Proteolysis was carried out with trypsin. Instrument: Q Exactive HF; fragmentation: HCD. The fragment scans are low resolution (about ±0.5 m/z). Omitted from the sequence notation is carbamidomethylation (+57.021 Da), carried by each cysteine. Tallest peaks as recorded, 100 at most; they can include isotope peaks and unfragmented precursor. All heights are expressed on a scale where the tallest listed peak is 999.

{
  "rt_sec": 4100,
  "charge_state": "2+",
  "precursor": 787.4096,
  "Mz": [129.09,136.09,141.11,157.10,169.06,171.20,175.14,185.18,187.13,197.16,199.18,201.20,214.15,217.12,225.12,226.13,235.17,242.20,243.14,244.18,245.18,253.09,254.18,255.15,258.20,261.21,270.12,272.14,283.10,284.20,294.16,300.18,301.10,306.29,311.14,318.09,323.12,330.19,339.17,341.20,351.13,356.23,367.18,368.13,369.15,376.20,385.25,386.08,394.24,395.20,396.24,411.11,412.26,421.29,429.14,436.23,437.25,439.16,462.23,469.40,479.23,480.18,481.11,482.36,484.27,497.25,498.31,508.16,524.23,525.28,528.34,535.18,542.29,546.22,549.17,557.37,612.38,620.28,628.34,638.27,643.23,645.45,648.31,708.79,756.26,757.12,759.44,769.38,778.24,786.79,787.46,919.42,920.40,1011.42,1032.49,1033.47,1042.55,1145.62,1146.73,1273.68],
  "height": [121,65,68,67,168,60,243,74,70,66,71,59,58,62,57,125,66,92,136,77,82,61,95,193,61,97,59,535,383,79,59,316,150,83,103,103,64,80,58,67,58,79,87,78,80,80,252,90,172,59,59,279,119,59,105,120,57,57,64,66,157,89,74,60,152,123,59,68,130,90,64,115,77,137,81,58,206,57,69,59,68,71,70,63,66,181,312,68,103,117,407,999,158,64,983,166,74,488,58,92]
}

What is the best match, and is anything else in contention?
EGNQLLCFQVLPR - 0.99

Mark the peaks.
| m/z | ion |
|---|---|
| 175.14 | y1 |
| 272.14 | y2 |
| 385.25 | y3 |
| 484.27 | y4 |
| 612.38 | y5 |
| 759.44 | y6 |
| 919.42 | y7 |
| 1032.49 | y8 |
| 1145.62 | y9 |
| 1273.68 | y10 |
| 187.13 | b2 |
| 301.10 | b3 |
| 429.14 | b4 |
| 542.29 | b5 |
| 157.10 | y1-H2O |
| 254.18 | y2-H2O |
| 255.15 | y2-NH3 |
| 367.18 | y3-H2O |
| 169.06 | b2-H2O |
| 283.10 | b3-H2O |
| 411.11 | b4-H2O |
| 524.23 | b5-H2O |
| 638.27 | b6-NH3 |
| 778.24 | precursor-H2O^2 |
| 386.08 | y3 iso1 |
| 920.40 | y7 iso1 |
| 1033.47 | y8 iso1 |
| 1146.73 | y9 iso1 |

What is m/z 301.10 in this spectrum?
Ion: b3. m/z: 301.10. Corresponds to the first 3 residues (EGN), charge 1+.

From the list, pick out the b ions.
b2, b3, b4 and b5.